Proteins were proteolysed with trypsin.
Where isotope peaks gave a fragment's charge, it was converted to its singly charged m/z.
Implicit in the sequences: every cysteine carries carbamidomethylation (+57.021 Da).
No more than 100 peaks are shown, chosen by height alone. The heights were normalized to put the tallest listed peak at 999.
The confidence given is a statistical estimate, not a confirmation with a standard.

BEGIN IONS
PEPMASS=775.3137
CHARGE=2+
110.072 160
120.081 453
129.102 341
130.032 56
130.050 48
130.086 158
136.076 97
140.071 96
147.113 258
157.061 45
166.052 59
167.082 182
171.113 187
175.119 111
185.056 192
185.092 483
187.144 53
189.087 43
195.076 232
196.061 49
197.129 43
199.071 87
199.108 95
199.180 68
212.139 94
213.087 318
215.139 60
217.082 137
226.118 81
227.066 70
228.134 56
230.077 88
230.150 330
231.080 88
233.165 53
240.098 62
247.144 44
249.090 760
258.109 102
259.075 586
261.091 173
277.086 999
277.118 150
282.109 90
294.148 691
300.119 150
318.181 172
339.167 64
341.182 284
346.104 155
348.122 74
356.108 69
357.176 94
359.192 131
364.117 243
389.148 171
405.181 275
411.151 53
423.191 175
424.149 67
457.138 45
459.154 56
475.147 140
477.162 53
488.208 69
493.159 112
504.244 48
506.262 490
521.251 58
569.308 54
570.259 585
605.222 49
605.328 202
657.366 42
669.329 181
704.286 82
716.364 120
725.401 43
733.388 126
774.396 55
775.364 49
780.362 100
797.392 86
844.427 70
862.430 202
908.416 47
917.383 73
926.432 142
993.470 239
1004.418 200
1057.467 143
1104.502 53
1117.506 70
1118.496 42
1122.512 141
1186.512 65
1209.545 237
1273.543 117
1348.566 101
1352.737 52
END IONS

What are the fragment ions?
F immonium = 120.081, y1-H2O = 129.102, y1-NH3 = 130.086, y1 = 147.113, internal ES-CO = 189.087, internal ES-H2O = 199.071, b2-CH4SO = 213.087, internal ES = 217.082, internal QV = 228.134, y2-CH4SO = 230.150, internal EQ-H2O = 240.098, internal VF = 247.144, a2 = 249.090, internal EQ = 258.109, b2-H2O = 259.075, internal EM = 261.091, b2 = 277.086, internal FE = 277.118, y2 = 294.148, b3-CH4SO = 300.119, internal EQV-H2O = 339.167, b3-H2O = 346.104, internal SEM = 348.122, internal EQV = 357.176, y3-CH4SO = 359.192, b3 = 364.117, internal MEQ = 389.148, y3-H2O = 405.181, y3 = 423.191, b4-H2O = 475.147, internal ESEM = 477.162, b4 = 493.159, internal EQVF = 504.244, y4-CH4SO = 506.262, y4 = 570.259, y5-CH4SO = 605.328, y5 = 669.329, y6-CH4SO = 733.388, y6-NH3 = 780.362, y6 = 797.392, y7-CH4SO = 862.430, y7-H2O = 908.416, y7 = 926.432, y8-CH4SO = 993.470, y8 = 1057.467, y9-CH4SO = 1122.512, y9 = 1186.512, y10-CH4SO = 1209.545, y10 = 1273.543

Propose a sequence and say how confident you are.
M(+15.99)ESEMEQVFEM(+15.99)K
Assignment confidence: 99%

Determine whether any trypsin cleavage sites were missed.
There are none.

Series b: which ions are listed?
b2, b3 and b4.

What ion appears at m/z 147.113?
m/z 147.113 is y1: the last residue (K), charge 1+.